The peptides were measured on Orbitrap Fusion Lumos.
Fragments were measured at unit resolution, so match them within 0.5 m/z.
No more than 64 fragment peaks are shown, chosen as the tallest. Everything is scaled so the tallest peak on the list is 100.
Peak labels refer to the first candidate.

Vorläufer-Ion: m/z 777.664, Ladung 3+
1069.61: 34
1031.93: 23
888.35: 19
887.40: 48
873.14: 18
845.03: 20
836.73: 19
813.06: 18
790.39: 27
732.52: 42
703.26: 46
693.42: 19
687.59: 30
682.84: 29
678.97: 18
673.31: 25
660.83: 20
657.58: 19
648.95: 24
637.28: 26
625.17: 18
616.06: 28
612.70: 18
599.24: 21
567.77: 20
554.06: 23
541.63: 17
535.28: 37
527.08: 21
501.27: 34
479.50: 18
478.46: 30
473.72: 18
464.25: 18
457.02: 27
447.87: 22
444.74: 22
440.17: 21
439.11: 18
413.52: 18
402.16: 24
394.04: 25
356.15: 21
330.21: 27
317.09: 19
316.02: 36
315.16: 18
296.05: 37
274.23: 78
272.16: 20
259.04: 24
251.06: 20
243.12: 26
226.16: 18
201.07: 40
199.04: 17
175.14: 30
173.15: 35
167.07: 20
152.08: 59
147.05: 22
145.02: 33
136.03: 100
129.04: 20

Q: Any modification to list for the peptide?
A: Yes. Modification entry: phosphorylation on S8 and phosphorylation on S12.

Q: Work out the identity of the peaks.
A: a2 173.15, y1 175.14, b2 201.07, y2 274.23, b3 316.02, y4 501.27, y10-98^2 535.28, y5-17 599.24, y11^2 648.95, y6 703.26, y7 790.39, y8 887.40, y8+i 888.35

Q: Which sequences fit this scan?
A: AEDLENVS(+79.97)PEIS(+79.97)PSSDNIVR (0.99)